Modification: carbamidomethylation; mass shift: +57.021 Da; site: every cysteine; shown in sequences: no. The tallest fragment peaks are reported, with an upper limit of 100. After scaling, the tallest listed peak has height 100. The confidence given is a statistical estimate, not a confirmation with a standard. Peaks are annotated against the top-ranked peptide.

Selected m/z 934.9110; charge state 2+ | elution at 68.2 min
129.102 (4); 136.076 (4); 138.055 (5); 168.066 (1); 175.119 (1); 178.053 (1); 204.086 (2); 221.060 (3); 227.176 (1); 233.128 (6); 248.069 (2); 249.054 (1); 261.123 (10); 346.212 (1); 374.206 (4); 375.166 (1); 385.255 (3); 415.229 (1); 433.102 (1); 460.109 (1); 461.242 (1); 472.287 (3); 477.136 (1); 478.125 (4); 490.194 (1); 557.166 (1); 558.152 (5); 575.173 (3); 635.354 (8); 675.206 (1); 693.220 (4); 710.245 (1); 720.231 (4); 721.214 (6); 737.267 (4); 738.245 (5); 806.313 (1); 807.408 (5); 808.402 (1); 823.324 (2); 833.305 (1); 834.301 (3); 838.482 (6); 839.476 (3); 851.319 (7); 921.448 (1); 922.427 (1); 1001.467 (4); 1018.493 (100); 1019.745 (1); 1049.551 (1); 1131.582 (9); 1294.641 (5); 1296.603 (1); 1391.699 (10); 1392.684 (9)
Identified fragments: 1018.493 -> y(9); 1391.699 -> y(12); 261.123 -> PY internal; 1131.582 -> y(10); 635.354 -> y(5); 851.319 -> b(7); 233.128 -> PY-CO internal; 721.214 -> b(6)-NH3; 558.152 -> b(5)-NH3; 738.245 -> b(6); 1294.641 -> y(11); 807.408 -> y(7); 136.076 -> Imm-Y; 720.231 -> b(6)-H2O; 478.125 -> b(4); 1001.467 -> y(9)-NH3; 374.206 -> PYI internal; 834.301 -> b(7)-NH3; 385.255 -> y(3); 472.287 -> y(4); 575.173 -> b(5); 823.324 -> a(7); 248.069 -> b(2); 557.166 -> b(5)-H2O; 710.245 -> a(6); 175.119 -> y(1); 461.242 -> YSPL internal; 833.305 -> b(7)-H2O; 460.109 -> b(4)-H2O; 921.448 -> y(8)
Interpretation: SCDN(deam)PYIPNGDYSPLR
Probability correct: 90%
Monoisotopic mass: 1867.8047 Da
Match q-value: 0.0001
Organism: Homo sapiens
Measured neutral mass: 1867.807 Da

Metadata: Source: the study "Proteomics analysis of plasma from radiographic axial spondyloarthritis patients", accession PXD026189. Sampled organism(s): Homo sapiens. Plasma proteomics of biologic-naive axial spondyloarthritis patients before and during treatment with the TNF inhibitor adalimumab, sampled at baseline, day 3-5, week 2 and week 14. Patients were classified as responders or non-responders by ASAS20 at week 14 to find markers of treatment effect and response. The sample: material: depleted plasma; time: baseline; treatment: none (pre-treatment); clinical group: axial spondyloarthritis, responder. Protease for the digest: trypsin. The instrument used was Q Exactive HF.